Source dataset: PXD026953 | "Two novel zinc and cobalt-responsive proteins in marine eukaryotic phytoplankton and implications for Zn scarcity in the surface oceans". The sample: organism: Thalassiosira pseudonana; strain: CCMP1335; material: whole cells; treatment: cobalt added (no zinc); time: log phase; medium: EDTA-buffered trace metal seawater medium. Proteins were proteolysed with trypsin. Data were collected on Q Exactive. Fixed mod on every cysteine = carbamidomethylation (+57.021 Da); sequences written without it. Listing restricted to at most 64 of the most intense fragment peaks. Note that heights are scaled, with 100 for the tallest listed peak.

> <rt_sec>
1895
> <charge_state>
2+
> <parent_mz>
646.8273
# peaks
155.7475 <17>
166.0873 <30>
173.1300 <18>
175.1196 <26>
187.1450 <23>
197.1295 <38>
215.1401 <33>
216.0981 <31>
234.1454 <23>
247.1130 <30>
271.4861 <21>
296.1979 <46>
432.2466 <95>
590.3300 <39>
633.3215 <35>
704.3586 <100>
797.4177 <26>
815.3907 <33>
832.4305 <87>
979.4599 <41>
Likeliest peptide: ITVM[Oxidation]QASNPTSK
Confidence in the match: 0.99
Not ruled out: none close
Elemental formula: C53H93N15O20S | Calculated monoisotopic mass: 1291.6442 Da | Precursor mass error: -3.2 ppm | Intensity explained: 66% | Source protein: protein-disulfide reductase (THAPSDRAFT_25128, B8LCI0) | Position in protein: 139-150 | Precursor neutral mass: 1291.640 Da
Ions assigned:
187.1450 a2
197.1295 b2-H2O
215.1401 b2
234.1454 y2
247.1130 internal VM[Oxidation]
296.1979 b3-H2O
432.2466 y4
633.3215 y6
704.3586 y7
797.4177 b8-CH4SO
815.3907 y8-NH3
979.4599 y9